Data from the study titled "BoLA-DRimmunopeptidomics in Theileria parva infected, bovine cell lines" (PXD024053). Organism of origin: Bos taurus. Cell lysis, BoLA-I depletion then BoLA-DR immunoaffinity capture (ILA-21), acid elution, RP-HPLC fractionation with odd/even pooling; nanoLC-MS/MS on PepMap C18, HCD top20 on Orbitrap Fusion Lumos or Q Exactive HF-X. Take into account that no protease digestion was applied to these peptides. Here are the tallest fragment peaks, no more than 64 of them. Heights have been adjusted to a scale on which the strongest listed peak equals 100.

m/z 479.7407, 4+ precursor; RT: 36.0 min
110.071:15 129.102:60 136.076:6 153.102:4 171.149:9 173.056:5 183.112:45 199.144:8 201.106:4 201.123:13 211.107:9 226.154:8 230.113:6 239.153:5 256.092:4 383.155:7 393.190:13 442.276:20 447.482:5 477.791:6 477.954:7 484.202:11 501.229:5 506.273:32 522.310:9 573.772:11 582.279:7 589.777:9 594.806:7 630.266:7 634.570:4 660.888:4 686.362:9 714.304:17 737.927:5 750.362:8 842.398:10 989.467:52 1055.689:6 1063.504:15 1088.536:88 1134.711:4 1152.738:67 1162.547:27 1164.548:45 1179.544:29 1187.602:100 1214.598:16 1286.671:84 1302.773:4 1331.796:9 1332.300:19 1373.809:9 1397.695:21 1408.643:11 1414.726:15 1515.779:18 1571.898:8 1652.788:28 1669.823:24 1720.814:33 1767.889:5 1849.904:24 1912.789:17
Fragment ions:
ion	m/z
y6	714.304
y7 +K	842.398
y8 +F	989.467
y9 +V	1088.536
y10 +V	1187.602
y11 +V	1286.671
y12 +Q	1414.726
y13 +T	1515.779
y16++++ +VGD	447.482
b6	630.266
y2-H2O	173.056
y12-NH3	1397.695
y15-H2O	1669.823
b2-H2O	211.107
b4-H2O	383.155
b5-H2O	484.202
a2	201.123
int(VV-CO)	171.149
int(VV)	199.144
int(TQ)	230.113
imm(H)	110.071
Proposed sequence: EVGDTQVVVFKHEKEDG (near certain)
Modifications: none | Chemical formula: C83H130N22O30 | Theoretical neutral mass: 1914.9323 Da | Share of listed intensity explained: 44% | Cleavages seen: 9 of 16 | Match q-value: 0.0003 | Order not shown by the fragments: V2-D4, H12-G17